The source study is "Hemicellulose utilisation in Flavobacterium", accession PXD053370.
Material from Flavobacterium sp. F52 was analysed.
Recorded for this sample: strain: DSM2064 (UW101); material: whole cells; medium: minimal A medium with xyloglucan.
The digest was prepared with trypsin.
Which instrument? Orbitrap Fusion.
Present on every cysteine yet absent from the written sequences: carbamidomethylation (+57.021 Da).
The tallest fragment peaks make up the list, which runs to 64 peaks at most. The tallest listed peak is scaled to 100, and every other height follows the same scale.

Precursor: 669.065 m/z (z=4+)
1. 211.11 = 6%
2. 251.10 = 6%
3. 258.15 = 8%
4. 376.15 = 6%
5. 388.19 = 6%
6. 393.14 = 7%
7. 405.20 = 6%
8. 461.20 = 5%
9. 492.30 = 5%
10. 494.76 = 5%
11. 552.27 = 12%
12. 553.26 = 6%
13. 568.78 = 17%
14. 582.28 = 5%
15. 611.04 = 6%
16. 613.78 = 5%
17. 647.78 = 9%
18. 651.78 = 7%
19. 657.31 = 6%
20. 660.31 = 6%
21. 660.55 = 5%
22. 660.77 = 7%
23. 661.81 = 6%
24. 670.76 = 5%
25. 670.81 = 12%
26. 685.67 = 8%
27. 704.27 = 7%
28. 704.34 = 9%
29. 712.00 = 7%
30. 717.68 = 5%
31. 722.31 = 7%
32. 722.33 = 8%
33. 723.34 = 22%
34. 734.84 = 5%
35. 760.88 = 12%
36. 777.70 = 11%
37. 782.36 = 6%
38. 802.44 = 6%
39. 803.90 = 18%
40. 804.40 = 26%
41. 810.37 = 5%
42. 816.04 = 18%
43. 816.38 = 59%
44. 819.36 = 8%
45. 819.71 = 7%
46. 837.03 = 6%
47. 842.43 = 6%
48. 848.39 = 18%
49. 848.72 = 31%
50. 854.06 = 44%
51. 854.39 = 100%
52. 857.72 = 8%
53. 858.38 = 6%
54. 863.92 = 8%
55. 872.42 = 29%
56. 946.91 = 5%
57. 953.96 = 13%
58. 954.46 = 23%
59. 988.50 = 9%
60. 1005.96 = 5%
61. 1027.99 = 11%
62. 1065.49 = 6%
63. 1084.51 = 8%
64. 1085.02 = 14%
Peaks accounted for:
y3 405.20
y4 552.27
y13++ 803.90
y14++ 872.42
y15++ 953.96
y17++ 1084.51
y17+++ 723.34
y18+++ 777.70
y19+++ 816.04
y20+++ 854.06
y2-H2O 258.15
y14-NH3++ 863.92
b2-NH3 211.11
internal-NDY 393.14
y13++ isotope 804.40
y20+++ isotope 854.39
y15++ isotope 954.46
y17++ isotope 1085.02
Interpretation: INDYNFYHSIQNRPEMVFEEK
Est. probability: 90%
Calculated mass: 2672.2329 Da
Matched intensity: 48%
Cleavages seen: 9 of 20
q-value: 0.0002
Neutral mass: 2672.231 Da
Order taken from the database: N5-F6, S9-V17, E19-K21